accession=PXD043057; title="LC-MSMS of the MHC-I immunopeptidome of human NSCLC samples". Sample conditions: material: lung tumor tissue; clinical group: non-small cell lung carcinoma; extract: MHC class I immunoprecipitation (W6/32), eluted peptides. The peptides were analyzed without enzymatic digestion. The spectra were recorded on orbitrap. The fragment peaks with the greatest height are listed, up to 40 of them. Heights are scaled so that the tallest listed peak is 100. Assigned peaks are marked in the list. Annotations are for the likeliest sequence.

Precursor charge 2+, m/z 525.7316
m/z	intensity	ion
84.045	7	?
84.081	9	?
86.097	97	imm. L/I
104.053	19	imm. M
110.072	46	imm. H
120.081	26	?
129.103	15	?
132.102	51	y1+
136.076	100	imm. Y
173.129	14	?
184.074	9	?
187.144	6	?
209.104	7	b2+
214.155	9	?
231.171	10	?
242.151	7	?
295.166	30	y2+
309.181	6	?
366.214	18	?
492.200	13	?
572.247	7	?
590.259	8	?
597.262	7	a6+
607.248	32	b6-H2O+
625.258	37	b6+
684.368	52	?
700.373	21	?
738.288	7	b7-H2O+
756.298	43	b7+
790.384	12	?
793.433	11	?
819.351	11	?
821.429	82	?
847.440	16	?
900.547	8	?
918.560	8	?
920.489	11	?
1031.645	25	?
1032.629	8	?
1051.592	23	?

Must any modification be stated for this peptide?
No modifications to list.

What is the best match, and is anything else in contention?
AHDDSVMYL
ID confidence: firm

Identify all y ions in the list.
y1 and y2.

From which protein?
WD repeat-containing protein 3 (WDR3, Q9UNX4), residues 631 to 639.

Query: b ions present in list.
b2, b6 and b7.

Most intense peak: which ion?
The identity of the m/z 136.076 peak is imm. Y: the immonium ion of tyrosine.